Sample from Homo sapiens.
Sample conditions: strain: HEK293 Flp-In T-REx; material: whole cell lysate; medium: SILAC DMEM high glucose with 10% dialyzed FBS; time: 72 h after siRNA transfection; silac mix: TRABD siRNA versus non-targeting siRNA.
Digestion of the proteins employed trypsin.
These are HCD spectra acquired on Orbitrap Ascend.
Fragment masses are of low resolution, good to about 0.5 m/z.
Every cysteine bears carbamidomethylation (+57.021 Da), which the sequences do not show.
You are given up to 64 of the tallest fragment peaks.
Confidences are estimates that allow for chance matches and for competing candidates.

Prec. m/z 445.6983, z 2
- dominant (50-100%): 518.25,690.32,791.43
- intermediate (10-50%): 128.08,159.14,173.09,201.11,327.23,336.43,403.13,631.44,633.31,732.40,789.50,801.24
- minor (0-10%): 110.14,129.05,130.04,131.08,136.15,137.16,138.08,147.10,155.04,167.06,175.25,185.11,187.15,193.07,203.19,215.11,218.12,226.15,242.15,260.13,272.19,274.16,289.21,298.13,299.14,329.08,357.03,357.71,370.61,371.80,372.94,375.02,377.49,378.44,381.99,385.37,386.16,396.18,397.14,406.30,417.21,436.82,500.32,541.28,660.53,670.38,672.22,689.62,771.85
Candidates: {"VTGDDSMR(+10.01)": "firm"}
Modified residues: a heavy SILAC label on R8
Elemental formula: C27[13C]6H57N7[15N]4O15S
Explained intensity: 51%
Protein: Filamin-A (FLNA, P21333)
Location: 1952-1959
Peaks accounted for: 690.32 -> y6+ | 518.25 -> y4+ | 791.43 -> y7+ | 173.09 -> a2+ | 403.13 -> y3+ | 633.31 -> y5+ | 201.11 -> b2+ | 185.11 -> y1+ | 436.82 -> p-H2O++ | 672.22 -> y6-H2O+ | 500.32 -> y4-H2O+